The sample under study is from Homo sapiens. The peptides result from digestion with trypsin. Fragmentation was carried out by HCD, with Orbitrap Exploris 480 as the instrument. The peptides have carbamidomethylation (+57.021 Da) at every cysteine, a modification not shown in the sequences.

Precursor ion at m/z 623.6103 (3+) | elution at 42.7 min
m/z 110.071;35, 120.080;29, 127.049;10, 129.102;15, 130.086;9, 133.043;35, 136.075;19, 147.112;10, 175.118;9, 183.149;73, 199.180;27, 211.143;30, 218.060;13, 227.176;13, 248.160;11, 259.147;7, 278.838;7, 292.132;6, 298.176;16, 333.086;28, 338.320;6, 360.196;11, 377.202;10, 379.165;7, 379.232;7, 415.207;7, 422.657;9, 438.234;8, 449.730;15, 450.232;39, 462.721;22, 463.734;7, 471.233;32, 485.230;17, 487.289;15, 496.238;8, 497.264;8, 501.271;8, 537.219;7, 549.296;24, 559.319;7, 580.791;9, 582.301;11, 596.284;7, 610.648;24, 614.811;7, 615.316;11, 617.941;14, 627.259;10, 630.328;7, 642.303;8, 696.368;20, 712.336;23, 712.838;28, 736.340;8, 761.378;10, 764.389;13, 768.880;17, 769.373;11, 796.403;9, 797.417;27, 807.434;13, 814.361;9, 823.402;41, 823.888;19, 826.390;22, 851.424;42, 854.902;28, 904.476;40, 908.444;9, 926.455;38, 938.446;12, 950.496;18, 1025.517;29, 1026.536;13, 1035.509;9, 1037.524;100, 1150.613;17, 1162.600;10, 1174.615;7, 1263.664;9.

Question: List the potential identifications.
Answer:
* CGDLCTHVETFVSSTR (99%)

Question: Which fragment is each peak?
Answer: y4 at 450.23, y8 at 926.46, a1 at 133.04, Imm-H at 110.07, y9 at 1025.52, Imm-F at 120.08, b3 at 333.09, y15^2 at 854.90, y12^2 M+1 at 712.84, y7 at 797.42, y5 at 549.30, y12^2 at 712.34, y14^2 at 826.39, y6 at 696.37, y13^2 at 768.88, p-NH3^3 at 617.94, b2 at 218.06, y10 at 1162.60, y8-H2O at 908.44, y1 at 175.12, b7^2 at 422.66, y8^2 at 463.73